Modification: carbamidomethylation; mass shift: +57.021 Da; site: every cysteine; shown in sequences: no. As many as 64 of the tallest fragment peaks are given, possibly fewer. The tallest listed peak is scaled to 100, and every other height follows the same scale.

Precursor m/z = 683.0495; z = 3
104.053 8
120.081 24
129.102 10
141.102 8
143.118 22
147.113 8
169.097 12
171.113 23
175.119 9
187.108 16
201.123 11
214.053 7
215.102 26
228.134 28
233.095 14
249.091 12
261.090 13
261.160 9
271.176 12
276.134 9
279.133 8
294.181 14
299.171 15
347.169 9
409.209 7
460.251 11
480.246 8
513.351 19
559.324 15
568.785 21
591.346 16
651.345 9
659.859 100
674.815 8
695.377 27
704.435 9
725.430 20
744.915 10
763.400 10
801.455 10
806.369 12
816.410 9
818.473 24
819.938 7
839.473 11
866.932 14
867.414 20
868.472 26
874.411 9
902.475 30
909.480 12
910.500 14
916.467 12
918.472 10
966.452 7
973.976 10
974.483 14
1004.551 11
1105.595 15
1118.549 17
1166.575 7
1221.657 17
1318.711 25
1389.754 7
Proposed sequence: VAGAFLVAPPDVANPDIRPK
Probability correct: 0.50
Runners-up: VAGAFLVAPPDVANPDLRPK, 0.50
Fragment matches for the first candidate:
  659.86 y12²⁺
  228.13 b3
  695.38 y13²⁺
  215.10 internal DV
  1318.71 y12
  120.08 imm(F)
  171.11 b2
  143.12 a2
  725.43 y6
  513.35 y4
  1221.66 y11
  187.11 internal DV-CO
  299.17 b4
  559.32 b6
  271.18 a4
  169.10 internal AP
  839.47 y7
  744.92 y14²⁺
  129.10 y1-H2O
  801.46 y15²⁺
  651.35 y12-NH3²⁺
  261.16 internal FL
  347.17 internal AGAF
  276.13 internal GAF
  147.11 y1
  480.25 internal PPDVA
  141.10 internal AP-CO
  409.21 internal PPDV
  1389.75 y13

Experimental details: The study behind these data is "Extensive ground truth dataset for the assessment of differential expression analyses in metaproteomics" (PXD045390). Protease used: trypsin. Measured on Orbitrap Exploris 480 (HCD).